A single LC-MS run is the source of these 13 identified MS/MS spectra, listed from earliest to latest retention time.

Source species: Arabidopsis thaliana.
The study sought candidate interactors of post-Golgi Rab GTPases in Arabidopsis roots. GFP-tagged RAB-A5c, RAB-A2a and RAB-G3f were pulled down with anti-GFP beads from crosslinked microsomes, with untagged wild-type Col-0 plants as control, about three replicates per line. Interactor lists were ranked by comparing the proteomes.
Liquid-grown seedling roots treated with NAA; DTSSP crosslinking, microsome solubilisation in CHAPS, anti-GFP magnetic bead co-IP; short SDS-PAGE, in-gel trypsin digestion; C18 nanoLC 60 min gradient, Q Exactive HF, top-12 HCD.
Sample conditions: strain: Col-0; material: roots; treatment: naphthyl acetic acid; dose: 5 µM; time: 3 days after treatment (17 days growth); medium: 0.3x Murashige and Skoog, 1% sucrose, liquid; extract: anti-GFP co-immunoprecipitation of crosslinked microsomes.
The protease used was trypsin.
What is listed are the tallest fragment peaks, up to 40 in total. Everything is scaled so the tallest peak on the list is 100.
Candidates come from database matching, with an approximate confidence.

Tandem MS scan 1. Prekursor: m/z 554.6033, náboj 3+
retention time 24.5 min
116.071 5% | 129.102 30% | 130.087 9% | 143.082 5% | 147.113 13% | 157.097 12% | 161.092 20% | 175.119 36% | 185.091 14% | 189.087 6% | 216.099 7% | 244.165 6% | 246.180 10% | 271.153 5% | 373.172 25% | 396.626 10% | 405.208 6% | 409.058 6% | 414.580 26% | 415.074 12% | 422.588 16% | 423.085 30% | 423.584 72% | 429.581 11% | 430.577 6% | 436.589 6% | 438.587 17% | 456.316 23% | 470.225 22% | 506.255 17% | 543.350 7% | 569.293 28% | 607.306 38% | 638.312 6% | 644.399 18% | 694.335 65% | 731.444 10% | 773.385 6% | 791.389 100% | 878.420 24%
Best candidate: KEDPVSQSPSTTTER [0.99]
Mods: none | Explained intensity: 55% | Residues whose order the peaks leave open: K1-D3, S6-Q7, T13-E14
Peak annotations:
116.071 5% [?] | 129.102 30% [?] | 130.087 9% [?] | 143.082 5% [?] | 147.113 13% [?] | 157.097 12% [internal SP-CO] | 161.092 20% [internal ST-CO] | 175.119 36% [y(1)] | 185.091 14% [internal SP] | 189.087 6% [internal ST] | 216.099 7% [internal SQ] | 244.165 6% [?] | 246.180 10% [?] | 271.153 5% [?] | 373.172 25% [b(3)] | 396.626 10% [?] | 405.208 6% [y(3)] | 409.058 6% [?] | 414.580 26% [?] | 415.074 12% [?] | 422.588 16% [?] | 423.085 30% [?] | 423.584 72% [?] | 429.581 11% [?] | 430.577 6% [?] | 436.589 6% [?] | 438.587 17% [?] | 456.316 23% [?] | 470.225 22% [b(4)] | 506.255 17% [y(4)] | 543.350 7% [?] | 569.293 28% [b(5)] | 607.306 38% [y(5)] | 638.312 6% [b(6)-H2O] | 644.399 18% [?] | 694.335 65% [y(6)] | 731.444 10% [?] | 773.385 6% [y(7)-H2O] | 791.389 100% [y(7)] | 878.420 24% [y(8)]

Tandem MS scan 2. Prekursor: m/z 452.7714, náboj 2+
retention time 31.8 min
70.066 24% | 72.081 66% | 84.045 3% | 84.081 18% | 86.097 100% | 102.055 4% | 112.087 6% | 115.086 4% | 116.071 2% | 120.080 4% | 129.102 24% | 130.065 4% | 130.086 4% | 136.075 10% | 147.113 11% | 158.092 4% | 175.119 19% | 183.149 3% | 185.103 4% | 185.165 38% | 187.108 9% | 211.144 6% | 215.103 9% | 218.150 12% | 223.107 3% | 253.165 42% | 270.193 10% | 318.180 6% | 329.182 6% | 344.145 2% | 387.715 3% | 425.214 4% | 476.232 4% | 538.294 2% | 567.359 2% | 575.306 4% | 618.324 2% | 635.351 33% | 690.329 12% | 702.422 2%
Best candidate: LRPLSYR [0.99]
Mods: none | Explained intensity: 53% | Residues whose order the peaks leave open: L1-R2
Peak annotations:
70.066 24% [imm(P)] | 72.081 66% [?] | 84.045 3% [?] | 84.081 18% [?] | 86.097 100% [imm(L/I)] | 102.055 4% [?] | 112.087 6% [imm(R-NH3)] | 115.086 4% [?] | 116.071 2% [?] | 120.080 4% [?] | 129.102 24% [?] | 130.065 4% [?] | 130.086 4% [?] | 136.075 10% [imm(Y)] | 147.113 11% [?] | 158.092 4% [y(1)-NH3] | 175.119 19% [y(1)] | 183.149 3% [internal PL-CO] | 185.103 4% [?] | 185.165 38% [?] | 187.108 9% [?] | 211.144 6% [internal PL] | 215.103 9% [?] | 218.150 12% [?] | 223.107 3% [?] | 253.165 42% [b(2)-NH3] | 270.193 10% [b(2)] | 318.180 6% [y(5) 2+] | 329.182 6% [?] | 344.145 2% [?] | 387.715 3% [y(6)-NH3 2+] | 425.214 4% [y(3)] | 476.232 4% [?] | 538.294 2% [y(4)] | 567.359 2% [b(5)] | 575.306 4% [?] | 618.324 2% [y(5)-NH3] | 635.351 33% [y(5)] | 690.329 12% [?] | 702.422 2% [?]

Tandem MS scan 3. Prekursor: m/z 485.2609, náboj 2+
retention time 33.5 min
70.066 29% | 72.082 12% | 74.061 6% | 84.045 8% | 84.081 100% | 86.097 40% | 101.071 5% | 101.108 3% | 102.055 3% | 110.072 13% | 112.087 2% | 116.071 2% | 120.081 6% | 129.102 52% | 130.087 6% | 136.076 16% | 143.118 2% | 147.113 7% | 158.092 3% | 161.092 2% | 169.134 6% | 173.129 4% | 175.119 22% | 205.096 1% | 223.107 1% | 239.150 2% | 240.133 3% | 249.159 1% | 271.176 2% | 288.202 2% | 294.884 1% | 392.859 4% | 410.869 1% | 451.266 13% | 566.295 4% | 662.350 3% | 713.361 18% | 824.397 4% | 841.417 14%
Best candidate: KQFDYIR [0.99]
Mods: none | Explained intensity: 63% | Residues whose order the peaks leave open: none
Peak annotations:
70.066 29% [?] | 72.082 12% [?] | 74.061 6% [?] | 84.045 8% [imm(Q-NH3)] | 84.081 100% [imm(K-NH3)] | 86.097 40% [imm(L/I)] | 101.071 5% [imm(Q)] | 101.108 3% [a(1)] | 102.055 3% [?] | 110.072 13% [?] | 112.087 2% [imm(R-NH3)] | 116.071 2% [?] | 120.081 6% [imm(F)] | 129.102 52% [?] | 130.087 6% [?] | 136.076 16% [imm(Y)] | 143.118 2% [?] | 147.113 7% [?] | 158.092 3% [y(1)-NH3] | 161.092 2% [?] | 169.134 6% [?] | 173.129 4% [?] | 175.119 22% [y(1)] | 205.096 1% [?] | 223.107 1% [?] | 239.150 2% [b(2)-H2O] | 240.133 3% [b(2)-NH3] | 249.159 1% [?] | 271.176 2% [y(2)-NH3] | 288.202 2% [y(2)] | 294.884 1% [?] | 392.859 4% [?] | 410.869 1% [?] | 451.266 13% [y(3)] | 566.295 4% [y(4)] | 662.350 3% [?] | 713.361 18% [y(5)] | 824.397 4% [y(6)-NH3] | 841.417 14% [y(6)]

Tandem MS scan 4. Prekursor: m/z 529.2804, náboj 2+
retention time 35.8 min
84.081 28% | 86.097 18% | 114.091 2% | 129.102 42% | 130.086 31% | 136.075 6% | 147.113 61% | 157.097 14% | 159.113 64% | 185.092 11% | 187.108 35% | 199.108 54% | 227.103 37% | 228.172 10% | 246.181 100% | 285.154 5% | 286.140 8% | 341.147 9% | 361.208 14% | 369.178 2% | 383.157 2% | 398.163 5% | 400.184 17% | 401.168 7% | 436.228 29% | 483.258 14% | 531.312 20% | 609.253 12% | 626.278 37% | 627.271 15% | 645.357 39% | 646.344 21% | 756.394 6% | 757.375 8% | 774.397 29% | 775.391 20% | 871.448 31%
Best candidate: VSPENGLDVK [0.99]
Mods: none | Explained intensity: 88% | Residues whose order the peaks leave open: V1-S2, G6-L7
Peak annotations:
84.081 28% [imm(K-NH3)] | 86.097 18% [imm(L/I)] | 114.091 2% [?] | 129.102 42% [y(1)-H2O] | 130.086 31% [y(1)-NH3] | 136.075 6% [?] | 147.113 61% [y(1)] | 157.097 14% [internal SP-CO] | 159.113 64% [a(2)] | 185.092 11% [internal SP] | 187.108 35% [b(2)] | 199.108 54% [internal PE-CO] | 227.103 37% [internal PE] | 228.172 10% [y(2)-H2O] | 246.181 100% [y(2)] | 285.154 5% [internal NGL] | 286.140 8% [internal GLD] | 341.147 9% [internal PEN] | 361.208 14% [y(3)] | 369.178 2% [?] | 383.157 2% [?] | 398.163 5% [internal PENG] | 400.184 17% [internal NGLD] | 401.168 7% [?] | 436.228 29% [y(8) 2+] | 483.258 14% [?] | 531.312 20% [y(5)] | 609.253 12% [?] | 626.278 37% [internal PENGLD] | 627.271 15% [?] | 645.357 39% [y(6)] | 646.344 21% [?] | 756.394 6% [y(7)-H2O] | 757.375 8% [y(7)-NH3] | 774.397 29% [y(7)] | 775.391 20% [?] | 871.448 31% [y(8)]

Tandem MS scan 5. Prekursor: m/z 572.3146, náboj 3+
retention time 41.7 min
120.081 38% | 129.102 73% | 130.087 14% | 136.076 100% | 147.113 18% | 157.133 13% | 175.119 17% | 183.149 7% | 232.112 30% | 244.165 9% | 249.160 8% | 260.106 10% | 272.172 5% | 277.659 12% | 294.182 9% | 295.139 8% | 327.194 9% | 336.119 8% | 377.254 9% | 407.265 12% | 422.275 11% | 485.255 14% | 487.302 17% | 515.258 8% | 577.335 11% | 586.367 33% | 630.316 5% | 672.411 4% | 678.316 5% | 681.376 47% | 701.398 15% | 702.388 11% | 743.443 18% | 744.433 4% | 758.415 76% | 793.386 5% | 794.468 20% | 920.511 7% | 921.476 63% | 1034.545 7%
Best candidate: C[Carbamidomethyl]VKPPVIYGDVSRPK [0.99]
Mods: carbamidomethylation on C1 | Explained intensity: 74% | Residues whose order the peaks leave open: C1-V2, K3-P4, P5-V6, S12-R13
Peak annotations:
120.081 38% [?] | 129.102 73% [y(1)-H2O] | 130.087 14% [y(1)-NH3] | 136.076 100% [imm(Y)] | 147.113 18% [y(1)] | 157.133 13% [?] | 175.119 17% [?] | 183.149 7% [?] | 232.112 30% [a(2)] | 244.165 9% [y(2)] | 249.160 8% [?] | 260.106 10% [b(2)] | 272.172 5% [?] | 277.659 12% [?] | 294.182 9% [internal PPV] | 295.139 8% [?] | 327.194 9% [?] | 336.119 8% [internal YGD] | 377.254 9% [?] | 407.265 12% [internal PPVI] | 422.275 11% [internal VKPP] | 485.255 14% [b(4)] | 487.302 17% [y(4)] | 515.258 8% [?] | 577.335 11% [?] | 586.367 33% [y(5)] | 630.316 5% [?] | 672.411 4% [?] | 678.316 5% [?] | 681.376 47% [b(6)] | 701.398 15% [y(6)] | 702.388 11% [?] | 743.443 18% [?] | 744.433 4% [?] | 758.415 76% [y(7)] | 793.386 5% [?] | 794.468 20% [b(7)] | 920.511 7% [?] | 921.476 63% [y(8)] | 1034.545 7% [y(9)]

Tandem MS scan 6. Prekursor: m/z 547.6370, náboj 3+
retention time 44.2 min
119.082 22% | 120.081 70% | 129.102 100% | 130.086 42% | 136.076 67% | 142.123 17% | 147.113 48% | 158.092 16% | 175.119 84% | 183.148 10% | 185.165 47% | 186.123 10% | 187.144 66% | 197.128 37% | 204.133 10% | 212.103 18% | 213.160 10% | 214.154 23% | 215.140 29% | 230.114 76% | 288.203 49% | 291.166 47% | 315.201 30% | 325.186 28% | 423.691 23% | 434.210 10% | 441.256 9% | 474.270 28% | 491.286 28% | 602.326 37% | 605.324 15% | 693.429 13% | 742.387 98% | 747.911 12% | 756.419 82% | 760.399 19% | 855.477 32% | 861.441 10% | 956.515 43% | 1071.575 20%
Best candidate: ITQLTQTIGGHSISGK [0.99]
Mods: none | Explained intensity: 46% | Residues whose order the peaks leave open: I1-T2, Q3-Q6, G9-H11, S12-I13
Peak annotations:
119.082 22% [?] | 120.081 70% [?] | 129.102 100% [y(1)-H2O] | 130.086 42% [y(1)-NH3] | 136.076 67% [?] | 142.123 17% [?] | 147.113 48% [y(1)] | 158.092 16% [?] | 175.119 84% [?] | 183.148 10% [?] | 185.165 47% [?] | 186.123 10% [y(2)-H2O] | 187.144 66% [a(2)] | 197.128 37% [b(2)-H2O] | 204.133 10% [y(2)] | 212.103 18% [?] | 213.160 10% [?] | 214.154 23% [?] | 215.140 29% [b(2)] | 230.114 76% [?] | 288.203 49% [?] | 291.166 47% [y(3)] | 315.201 30% [a(3)] | 325.186 28% [b(3)-H2O] | 423.691 23% [?] | 434.210 10% [?] | 441.256 9% [?] | 474.270 28% [?] | 491.286 28% [y(5)] | 602.326 37% [?] | 605.324 15% [?] | 693.429 13% [?] | 742.387 98% [y(8)] | 747.911 12% [b(15) 2+] | 756.419 82% [?] | 760.399 19% [?] | 855.477 32% [y(9)] | 861.441 10% [?] | 956.515 43% [y(10)] | 1071.575 20% [?]
Looks chimeric with: MGNLRPLTGTQGEIR [z=3] - y(1) 175.12, y(2) 288.20, y(4) 474.27, y(5) 602.33, y(7) 760.40, y(8) 861.44

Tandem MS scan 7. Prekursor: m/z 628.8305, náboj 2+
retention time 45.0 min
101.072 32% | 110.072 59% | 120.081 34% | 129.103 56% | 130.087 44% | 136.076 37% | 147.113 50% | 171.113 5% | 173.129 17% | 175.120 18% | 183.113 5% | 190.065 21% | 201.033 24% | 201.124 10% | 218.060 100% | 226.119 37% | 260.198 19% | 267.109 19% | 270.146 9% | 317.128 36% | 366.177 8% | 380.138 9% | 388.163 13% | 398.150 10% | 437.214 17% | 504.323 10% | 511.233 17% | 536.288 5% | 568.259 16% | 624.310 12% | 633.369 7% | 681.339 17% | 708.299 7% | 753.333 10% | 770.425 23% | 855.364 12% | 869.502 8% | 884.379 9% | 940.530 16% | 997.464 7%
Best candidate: GC[Carbamidomethyl]VAVHEMLLK [0.99]
Mods: carbamidomethylation on C2 | Explained intensity: 65% | Residues whose order the peaks leave open: G1-C2
Peak annotations:
101.072 32% [?] | 110.072 59% [imm(H)] | 120.081 34% [?] | 129.103 56% [y(1)-H2O] | 130.087 44% [y(1)-NH3] | 136.076 37% [?] | 147.113 50% [y(1)] | 171.113 5% [internal VA] | 173.129 17% [?] | 175.120 18% [?] | 183.113 5% [?] | 190.065 21% [a(2)] | 201.033 24% [?] | 201.124 10% [?] | 218.060 100% [b(2)] | 226.119 37% [?] | 260.198 19% [y(2)] | 267.109 19% [internal HE] | 270.146 9% [?] | 317.128 36% [b(3)] | 366.177 8% [internal VHE] | 380.138 9% [internal HEM-H2O] | 388.163 13% [b(4)] | 398.150 10% [internal HEM] | 437.214 17% [internal AVHE] | 504.323 10% [y(4)] | 511.233 17% [internal HEML] | 536.288 5% [?] | 568.259 16% [?] | 624.310 12% [?] | 633.369 7% [y(5)] | 681.339 17% [?] | 708.299 7% [?] | 753.333 10% [b(7)] | 770.425 23% [y(6)] | 855.364 12% [?] | 869.502 8% [?] | 884.379 9% [b(8)] | 940.530 16% [y(8)] | 997.464 7% [b(9)]

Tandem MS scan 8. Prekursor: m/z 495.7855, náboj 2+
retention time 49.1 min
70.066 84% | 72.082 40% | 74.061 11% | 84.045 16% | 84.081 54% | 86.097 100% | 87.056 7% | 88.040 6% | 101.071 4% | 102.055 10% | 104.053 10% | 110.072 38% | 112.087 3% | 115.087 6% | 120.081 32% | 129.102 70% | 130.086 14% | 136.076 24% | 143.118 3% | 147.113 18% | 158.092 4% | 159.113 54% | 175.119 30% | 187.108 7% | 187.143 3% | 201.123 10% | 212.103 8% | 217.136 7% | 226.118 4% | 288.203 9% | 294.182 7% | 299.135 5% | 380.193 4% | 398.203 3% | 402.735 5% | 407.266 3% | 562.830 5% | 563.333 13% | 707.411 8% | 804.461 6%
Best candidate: SVPNSVLFK [0.99]
Mods: none | Explained intensity: 71% | Organism: Arabidopsis thaliana | Residues whose order the peaks leave open: S1-V2, S5-V6
Peak annotations:
70.066 84% [imm(P)] | 72.082 40% [imm(V)] | 74.061 11% [?] | 84.045 16% [?] | 84.081 54% [imm(K-NH3)] | 86.097 100% [imm(L/I)] | 87.056 7% [imm(N)] | 88.040 6% [?] | 101.071 4% [?] | 102.055 10% [?] | 104.053 10% [?] | 110.072 38% [?] | 112.087 3% [?] | 115.087 6% [?] | 120.081 32% [imm(F)] | 129.102 70% [y(1)-H2O] | 130.086 14% [y(1)-NH3] | 136.076 24% [?] | 143.118 3% [?] | 147.113 18% [y(1)] | 158.092 4% [?] | 159.113 54% [a(2)] | 175.119 30% [?] | 187.108 7% [b(2)] | 187.143 3% [?] | 201.123 10% [?] | 212.103 8% [internal PN] | 217.136 7% [?] | 226.118 4% [?] | 288.203 9% [?] | 294.182 7% [y(2)] | 299.135 5% [internal PNS] | 380.193 4% [b(4)-H2O] | 398.203 3% [b(4)] | 402.735 5% [y(7) 2+] | 407.266 3% [y(3)] | 562.830 5% [?] | 563.333 13% [?] | 707.411 8% [y(6)] | 804.461 6% [y(7)]

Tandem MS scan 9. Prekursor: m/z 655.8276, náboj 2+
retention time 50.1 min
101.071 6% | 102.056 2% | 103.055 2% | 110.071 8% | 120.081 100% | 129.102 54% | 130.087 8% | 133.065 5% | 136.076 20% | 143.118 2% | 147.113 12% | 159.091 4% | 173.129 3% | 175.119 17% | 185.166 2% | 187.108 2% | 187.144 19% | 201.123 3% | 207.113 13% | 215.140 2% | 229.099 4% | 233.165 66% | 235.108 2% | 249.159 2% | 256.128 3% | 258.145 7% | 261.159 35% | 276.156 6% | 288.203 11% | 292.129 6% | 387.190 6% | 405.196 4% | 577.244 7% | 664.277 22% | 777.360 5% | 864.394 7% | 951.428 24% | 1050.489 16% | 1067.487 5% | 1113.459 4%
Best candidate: FLVSSISGDEEK [0.99]
Mods: none | Explained intensity: 74% | Residues whose order the peaks leave open: F1-L2, G8-D9
Peak annotations:
101.071 6% [?] | 102.056 2% [imm(E)] | 103.055 2% [?] | 110.071 8% [?] | 120.081 100% [imm(F)] | 129.102 54% [y(1)-H2O] | 130.087 8% [y(1)-NH3] | 133.065 5% [?] | 136.076 20% [?] | 143.118 2% [?] | 147.113 12% [y(1)] | 159.091 4% [?] | 173.129 3% [internal SI-CO] | 175.119 17% [?] | 185.166 2% [?] | 187.108 2% [internal VS] | 187.144 19% [?] | 201.123 3% [internal SI] | 207.113 13% [?] | 215.140 2% [?] | 229.099 4% [?] | 233.165 66% [a(2)] | 235.108 2% [?] | 249.159 2% [?] | 256.128 3% [?] | 258.145 7% [y(2)-H2O] | 261.159 35% [b(2)] | 276.156 6% [y(2)] | 288.203 11% [?] | 292.129 6% [?] | 387.190 6% [y(3)-H2O] | 405.196 4% [y(3)] | 577.244 7% [y(5)] | 664.277 22% [y(6)] | 777.360 5% [y(7)] | 864.394 7% [y(8)] | 951.428 24% [y(9)] | 1050.489 16% [y(10)] | 1067.487 5% [?] | 1113.459 4% [?]

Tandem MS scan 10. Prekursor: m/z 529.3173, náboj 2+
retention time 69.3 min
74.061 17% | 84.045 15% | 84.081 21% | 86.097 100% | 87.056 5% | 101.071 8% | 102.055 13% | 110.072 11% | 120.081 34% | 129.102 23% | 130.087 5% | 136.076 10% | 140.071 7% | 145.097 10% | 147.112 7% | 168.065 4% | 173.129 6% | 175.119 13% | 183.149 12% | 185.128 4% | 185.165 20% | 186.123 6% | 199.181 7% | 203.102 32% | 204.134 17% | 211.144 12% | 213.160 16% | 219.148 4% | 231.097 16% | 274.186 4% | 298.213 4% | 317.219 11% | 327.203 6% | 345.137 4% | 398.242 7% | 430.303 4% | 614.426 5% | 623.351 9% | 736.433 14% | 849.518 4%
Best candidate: TENVLALLGK [0.99]
Mods: none | Explained intensity: 68% | Residues whose order the peaks leave open: T1-E2, L5-A6
Peak annotations:
74.061 17% [a(1)] | 84.045 15% [imm(E-H2O)] | 84.081 21% [imm(K-NH3)] | 86.097 100% [imm(L/I)] | 87.056 5% [imm(N)] | 101.071 8% [?] | 102.055 13% [imm(E)] | 110.072 11% [?] | 120.081 34% [?] | 129.102 23% [y(1)-H2O] | 130.087 5% [y(1)-NH3] | 136.076 10% [?] | 140.071 7% [?] | 145.097 10% [?] | 147.112 7% [y(1)] | 168.065 4% [?] | 173.129 6% [?] | 175.119 13% [?] | 183.149 12% [?] | 185.128 4% [internal LA] | 185.165 20% [internal VL-CO] | 186.123 6% [y(2)-H2O] | 199.181 7% [?] | 203.102 32% [a(2)] | 204.134 17% [y(2)] | 211.144 12% [?] | 213.160 16% [internal VL] | 219.148 4% [?] | 231.097 16% [b(2)] | 274.186 4% [?] | 298.213 4% [internal LAL] | 317.219 11% [y(3)] | 327.203 6% [internal NVL] | 345.137 4% [b(3)] | 398.242 7% [internal NVLA] | 430.303 4% [y(4)] | 614.426 5% [y(6)] | 623.351 9% [?] | 736.433 14% [?] | 849.518 4% [?]

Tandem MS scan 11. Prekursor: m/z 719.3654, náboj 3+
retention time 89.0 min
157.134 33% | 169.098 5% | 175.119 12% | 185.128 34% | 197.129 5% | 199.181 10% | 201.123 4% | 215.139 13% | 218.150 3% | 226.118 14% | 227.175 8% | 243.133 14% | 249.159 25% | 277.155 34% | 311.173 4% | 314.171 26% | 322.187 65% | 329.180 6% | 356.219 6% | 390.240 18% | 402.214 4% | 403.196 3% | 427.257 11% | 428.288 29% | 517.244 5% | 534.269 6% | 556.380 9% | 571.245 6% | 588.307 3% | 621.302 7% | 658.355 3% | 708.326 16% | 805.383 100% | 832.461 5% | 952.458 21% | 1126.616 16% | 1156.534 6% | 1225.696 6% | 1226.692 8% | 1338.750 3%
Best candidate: QSLLYAVGPAGFFPSSPDFR [0.99]
Mods: none | Explained intensity: 63% | Residues whose order the peaks leave open: Q1-L3, L4-G8, P9-A10, G11-F12, P17-D18
Peak annotations:
157.134 33% [?] | 169.098 5% [internal PA] | 175.119 12% [y(1)] | 185.128 34% [?] | 197.129 5% [?] | 199.181 10% [internal LL-CO] | 201.123 4% [internal SL] | 215.139 13% [?] | 218.150 3% [?] | 226.118 14% [internal GPA] | 227.175 8% [internal LL] | 243.133 14% [?] | 249.159 25% [internal LY-CO] | 277.155 34% [internal LY] | 311.173 4% [b(3)-H2O] | 314.171 26% [?] | 322.187 65% [y(2)] | 329.180 6% [b(3)] | 356.219 6% [?] | 390.240 18% [internal LLY] | 402.214 4% [?] | 403.196 3% [y(7) 2+] | 427.257 11% [?] | 428.288 29% [?] | 517.244 5% [y(4)-NH3] | 534.269 6% [y(4)] | 556.380 9% [?] | 571.245 6% [?] | 588.307 3% [b(5)-NH3] | 621.302 7% [y(5)] | 658.355 3% [b(6)-H2O] | 708.326 16% [y(6)] | 805.383 100% [y(7)] | 832.461 5% [b(8)] | 952.458 21% [y(8)] | 1126.616 16% [?] | 1156.534 6% [y(10)] | 1225.696 6% [?] | 1226.692 8% [?] | 1338.750 3% [?]
Looks chimeric with: ALELIYLLVNENNVKPLAK [z=3] - b(2) 185.13, y(2) 218.15, b(3) 314.17, b(4) 427.26, y(4) 428.29, y(5) 556.38, y(10) 1126.62, y(11) 1225.70

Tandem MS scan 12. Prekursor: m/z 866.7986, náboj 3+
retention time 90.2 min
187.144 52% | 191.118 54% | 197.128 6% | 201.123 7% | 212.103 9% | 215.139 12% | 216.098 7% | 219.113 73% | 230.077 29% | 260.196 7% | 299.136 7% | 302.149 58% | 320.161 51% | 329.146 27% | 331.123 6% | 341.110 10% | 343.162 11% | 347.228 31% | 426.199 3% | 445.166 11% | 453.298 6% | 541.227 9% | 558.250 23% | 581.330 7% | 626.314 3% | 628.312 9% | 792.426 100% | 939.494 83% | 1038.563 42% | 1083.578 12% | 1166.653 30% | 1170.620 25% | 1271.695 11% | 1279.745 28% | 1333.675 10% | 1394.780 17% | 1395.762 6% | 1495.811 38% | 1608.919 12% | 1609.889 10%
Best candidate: FATLSQDNLLTDIKVFPNSFSIK [0.99]
Mods: none | Explained intensity: 83% | Residues whose order the peaks leave open: F1-A2, S5-L10, P17-N18, S19-F20, I22-K23
Peak annotations:
187.144 52% [internal TL-CO] | 191.118 54% [a(2)] | 197.128 6% [internal TL-H2O] | 201.123 7% [internal LS] | 212.103 9% [internal PN] | 215.139 12% [internal TL] | 216.098 7% [internal SQ] | 219.113 73% [b(2)] | 230.077 29% [internal DN] | 260.196 7% [y(2)] | 299.136 7% [internal PNS] | 302.149 58% [b(3)-H2O] | 320.161 51% [b(3)] | 329.146 27% [?] | 331.123 6% [internal SQD] | 341.110 10% [?] | 343.162 11% [internal DNL] | 347.228 31% [y(3)] | 426.199 3% [?] | 445.166 11% [internal SQDN] | 453.298 6% [?] | 541.227 9% [?] | 558.250 23% [?] | 581.330 7% [y(5)] | 626.314 3% [?] | 628.312 9% [?] | 792.426 100% [y(7)] | 939.494 83% [y(8)] | 1038.563 42% [y(9)] | 1083.578 12% [y(19) 2+] | 1166.653 30% [y(10)] | 1170.620 25% [?] | 1271.695 11% [?] | 1279.745 28% [y(11)] | 1333.675 10% [?] | 1394.780 17% [y(12)] | 1395.762 6% [?] | 1495.811 38% [y(13)] | 1608.919 12% [?] | 1609.889 10% [?]

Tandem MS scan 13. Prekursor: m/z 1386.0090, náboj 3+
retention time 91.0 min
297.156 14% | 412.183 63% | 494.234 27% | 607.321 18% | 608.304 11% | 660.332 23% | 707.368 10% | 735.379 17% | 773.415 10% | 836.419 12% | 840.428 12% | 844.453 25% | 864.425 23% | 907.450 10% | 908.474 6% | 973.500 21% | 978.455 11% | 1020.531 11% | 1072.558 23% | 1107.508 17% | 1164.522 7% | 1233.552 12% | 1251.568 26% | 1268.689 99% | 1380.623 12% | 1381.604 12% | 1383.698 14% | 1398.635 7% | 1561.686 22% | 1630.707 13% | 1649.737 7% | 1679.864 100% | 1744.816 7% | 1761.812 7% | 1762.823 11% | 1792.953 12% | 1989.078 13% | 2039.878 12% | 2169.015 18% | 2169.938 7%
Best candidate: NLHELQENEGSFYSIYDQPVLPAQDPVVEAINNAVDK [0.99]
Mods: none | Explained intensity: 90% | Residues whose order the peaks leave open: N1-E4, S14-I15, Y16-D17, P19-V20, P22-Q24, P26-V27, N32-K37
Peak annotations:
297.156 14% [internal PAQ] | 412.183 63% [internal PAQD] | 494.234 27% [b(4)] | 607.321 18% [b(5)] | 608.304 11% [internal PAQDPV] | 660.332 23% [y(6)] | 707.368 10% [?] | 735.379 17% [b(6)] | 773.415 10% [y(7)] | 836.419 12% [?] | 840.428 12% [y(16) 2+] | 844.453 25% [y(8)] | 864.425 23% [b(7)] | 907.450 10% [?] | 908.474 6% [?] | 973.500 21% [y(9)] | 978.455 11% [b(8)] | 1020.531 11% [?] | 1072.558 23% [y(10)] | 1107.508 17% [b(9)] | 1164.522 7% [b(10)] | 1233.552 12% [b(11)-H2O] | 1251.568 26% [b(11)] | 1268.689 99% [y(12)] | 1380.623 12% [b(12)-H2O] | 1381.604 12% [b(12)-NH3] | 1383.698 14% [y(13)] | 1398.635 7% [b(12)] | 1561.686 22% [b(13)] | 1630.707 13% [b(14)-H2O] | 1649.737 7% [?] | 1679.864 100% [y(16)] | 1744.816 7% [b(15)-NH3] | 1761.812 7% [b(15)] | 1762.823 11% [b(15) isotope] | 1792.953 12% [y(17)] | 1989.078 13% [y(19)] | 2039.878 12% [b(17)] | 2169.015 18% [?] | 2169.938 7% [?]